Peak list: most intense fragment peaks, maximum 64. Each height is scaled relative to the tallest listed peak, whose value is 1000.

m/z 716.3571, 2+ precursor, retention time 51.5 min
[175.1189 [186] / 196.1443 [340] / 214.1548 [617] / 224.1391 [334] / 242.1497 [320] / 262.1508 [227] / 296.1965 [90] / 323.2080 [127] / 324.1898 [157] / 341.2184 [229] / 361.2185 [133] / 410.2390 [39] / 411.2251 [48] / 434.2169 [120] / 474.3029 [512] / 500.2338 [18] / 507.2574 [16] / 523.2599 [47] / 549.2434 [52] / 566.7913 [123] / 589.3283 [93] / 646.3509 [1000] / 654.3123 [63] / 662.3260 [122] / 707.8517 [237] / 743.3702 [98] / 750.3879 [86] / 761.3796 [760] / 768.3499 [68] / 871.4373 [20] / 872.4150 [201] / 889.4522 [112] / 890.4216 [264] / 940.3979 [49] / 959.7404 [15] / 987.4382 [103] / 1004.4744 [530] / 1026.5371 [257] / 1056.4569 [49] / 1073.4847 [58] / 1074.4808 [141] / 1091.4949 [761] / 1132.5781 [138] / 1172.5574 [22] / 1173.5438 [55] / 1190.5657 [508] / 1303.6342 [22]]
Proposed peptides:
1) QLVSNEN(+0.98)GDLVSR, probability 99%
Mods: deamidation on N7
Chemical formula: C58H98N18O24
Theoretical neutral mass: 1430.7001 Da
Precursor mass error: -0.3 ppm
Share of listed intensity explained: 74%
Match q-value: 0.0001
Precursor neutral mass: 1430.700 Da
Residues the ladder does not order: Q1-L2, S4-N5
Fragment assignments:
175.1189,y(1)
214.1548,a(2)
224.1391,b(2)-H2O
242.1497,b(2)
262.1508,y(2)
323.2080,b(3)-H2O
324.1898,b(3)-NH3
341.2184,b(3)
361.2185,y(3)
410.2390,b(4)-H2O
411.2251,b(4)-NH3
474.3029,y(4)
589.3283,y(5)
646.3509,y(6)
654.3123,b(6)-NH3
743.3702,y(7)-H2O
761.3796,y(7)
768.3499,b(7)-H2O
872.4150,y(8)-H2O
890.4216,y(8)
940.3979,b(9)-H2O
987.4382,y(9)-NH3
1073.4847,y(10)-H2O
1091.4949,y(10)
1172.5574,y(11)-H2O
1173.5438,y(11)-NH3
1190.5657,y(11)

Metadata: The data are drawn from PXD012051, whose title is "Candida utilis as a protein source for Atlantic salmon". The analysed material came from Salmo salar. Sample details: material: blood plasma. The proteins were cleaved with trypsin. Data acquired on Q Exactive.